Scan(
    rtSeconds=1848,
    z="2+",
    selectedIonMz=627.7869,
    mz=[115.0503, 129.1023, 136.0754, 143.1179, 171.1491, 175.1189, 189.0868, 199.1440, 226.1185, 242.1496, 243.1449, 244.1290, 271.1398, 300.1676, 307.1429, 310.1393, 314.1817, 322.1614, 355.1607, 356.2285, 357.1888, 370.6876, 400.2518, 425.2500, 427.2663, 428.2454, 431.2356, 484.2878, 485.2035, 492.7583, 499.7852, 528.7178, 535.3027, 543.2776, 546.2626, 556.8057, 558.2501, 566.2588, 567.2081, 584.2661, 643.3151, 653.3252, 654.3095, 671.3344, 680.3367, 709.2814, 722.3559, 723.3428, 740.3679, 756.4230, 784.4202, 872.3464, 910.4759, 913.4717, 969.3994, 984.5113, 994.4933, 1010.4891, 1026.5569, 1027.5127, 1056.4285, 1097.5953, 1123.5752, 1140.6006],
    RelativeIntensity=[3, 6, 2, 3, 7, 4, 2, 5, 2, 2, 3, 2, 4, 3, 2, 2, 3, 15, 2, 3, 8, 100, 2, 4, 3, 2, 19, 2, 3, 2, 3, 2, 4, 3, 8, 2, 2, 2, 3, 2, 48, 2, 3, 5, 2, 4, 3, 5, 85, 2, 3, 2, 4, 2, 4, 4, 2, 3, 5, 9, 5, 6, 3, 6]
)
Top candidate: VVSPYSAEDC(+57.02)K
Assignment confidence: very likely
PTMs: carbamidomethylation on C10 | Formula: C53H83N13O20S | Monoisotopic mass: 1253.5598 Da | Precursor mass error: -0.4 ppm | Explained intensity: 9% | Cleavages seen: 5 of 10 | From protein: Pyruvate dehydrogenase E1 component subunit beta (A0A0F7SLN6) | Protein positions: 191-201 | Protein's organism: Phaffia rhodozyma | Measured neutral mass: 1253.559 Da
Fragment assignments: 307.1429 y2 | 709.2814 y6 | 872.3464 y7 | 969.3994 y8 | 485.2035 y8(2+) | 1056.4285 y9 | 528.7178 y9(2+) | 199.1440 b2 | 129.1023 y1-18 | 171.1491 a2 | 136.0754 imm. Y

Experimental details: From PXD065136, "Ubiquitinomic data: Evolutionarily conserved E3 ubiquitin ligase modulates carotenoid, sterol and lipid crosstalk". Organism: Phaffia rhodozyma. Sample details: strain: CBS 6938; material: cells; time: 12 h culture; extract: K-ε-GG ubiquitin remnant peptide enrichment. The peptides come from proteins digested with trypsin. Fragmentation by HCD; spectra measured on Q Exactive HF-X.